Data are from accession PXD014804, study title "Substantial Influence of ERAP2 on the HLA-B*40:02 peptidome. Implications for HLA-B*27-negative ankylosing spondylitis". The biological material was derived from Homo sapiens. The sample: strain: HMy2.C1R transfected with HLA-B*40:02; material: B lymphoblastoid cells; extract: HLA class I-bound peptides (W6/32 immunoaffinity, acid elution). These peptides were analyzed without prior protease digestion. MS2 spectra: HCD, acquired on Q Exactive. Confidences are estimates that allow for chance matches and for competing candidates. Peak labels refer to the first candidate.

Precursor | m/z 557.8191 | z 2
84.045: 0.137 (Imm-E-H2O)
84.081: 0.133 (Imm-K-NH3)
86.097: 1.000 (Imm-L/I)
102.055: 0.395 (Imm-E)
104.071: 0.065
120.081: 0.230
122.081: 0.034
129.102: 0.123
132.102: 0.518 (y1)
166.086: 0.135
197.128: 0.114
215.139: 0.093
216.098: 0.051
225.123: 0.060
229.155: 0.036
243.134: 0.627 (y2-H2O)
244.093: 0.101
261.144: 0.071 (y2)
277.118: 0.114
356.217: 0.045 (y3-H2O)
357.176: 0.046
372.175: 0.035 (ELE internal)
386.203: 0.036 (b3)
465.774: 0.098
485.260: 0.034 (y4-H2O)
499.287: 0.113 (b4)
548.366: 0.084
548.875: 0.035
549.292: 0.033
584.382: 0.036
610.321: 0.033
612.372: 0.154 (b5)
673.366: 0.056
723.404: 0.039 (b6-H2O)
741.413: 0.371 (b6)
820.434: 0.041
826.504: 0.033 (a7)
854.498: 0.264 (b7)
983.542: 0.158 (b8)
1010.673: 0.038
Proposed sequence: KEQIIELEL
Probability: 99%
Not ruled out: none found
Modifications: none
Formula: C50H87N11O17
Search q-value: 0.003
Protein's organism: Homo sapiens
Observed mass: 1113.624 Da
Order taken from the database: K1-Q3